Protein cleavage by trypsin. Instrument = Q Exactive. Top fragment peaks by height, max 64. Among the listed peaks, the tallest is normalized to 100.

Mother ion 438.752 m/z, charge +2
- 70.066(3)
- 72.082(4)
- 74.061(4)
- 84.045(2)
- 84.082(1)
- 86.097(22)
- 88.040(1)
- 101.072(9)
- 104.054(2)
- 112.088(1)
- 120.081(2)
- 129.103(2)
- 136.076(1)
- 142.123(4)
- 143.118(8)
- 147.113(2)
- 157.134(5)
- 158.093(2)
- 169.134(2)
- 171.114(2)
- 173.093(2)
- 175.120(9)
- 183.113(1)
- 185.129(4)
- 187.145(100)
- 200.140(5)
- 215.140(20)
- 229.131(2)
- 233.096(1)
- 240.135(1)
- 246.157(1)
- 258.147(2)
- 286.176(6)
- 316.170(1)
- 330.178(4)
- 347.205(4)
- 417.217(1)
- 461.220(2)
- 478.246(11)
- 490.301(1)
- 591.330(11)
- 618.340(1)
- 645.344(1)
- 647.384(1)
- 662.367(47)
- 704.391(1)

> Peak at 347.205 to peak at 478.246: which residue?
They sit 131.041 apart, and that matches methionine (M) (residue mass 131.040).

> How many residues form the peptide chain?
Number of residues: 8.

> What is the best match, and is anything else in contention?
* TIALMTAR (99%)

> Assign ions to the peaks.
187.145 [a2+]; 662.367 [y6+]; 86.097 [imm L/I]; 215.140 [b2+]; 591.330 [y5+]; 478.246 [y4+]; 175.120 [y1+]; 286.176 [b3+]; 157.134 [IA-CO internal]; 74.061 [a1+]; 347.205 [y3+]; 185.129 [IA internal]; 330.178 [y3-NH3+]; 158.093 [y1-NH3+]; 104.054 [imm M]; 229.131 [y2-NH3+]; 461.220 [y4-NH3+]; 173.093 [TA internal]; 246.157 [y2+]; 417.217 [ALMT internal]; 233.096 [MT internal]; 112.088 [imm R-NH3]; 316.170 [ALM internal]; 645.344 [y6-NH3+]

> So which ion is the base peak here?
The ion at m/z 187.145 is a2+, corresponding to the first 2 residues (TI), charge 1+, minus CO.

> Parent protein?
Manganese/iron superoxide dismutase C-terminal domain-containing protein (FUG_LOCUS426011, A0A2H3HBB1, Gibberella zeae), residues 81 to 88.

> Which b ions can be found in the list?
b2 and b3.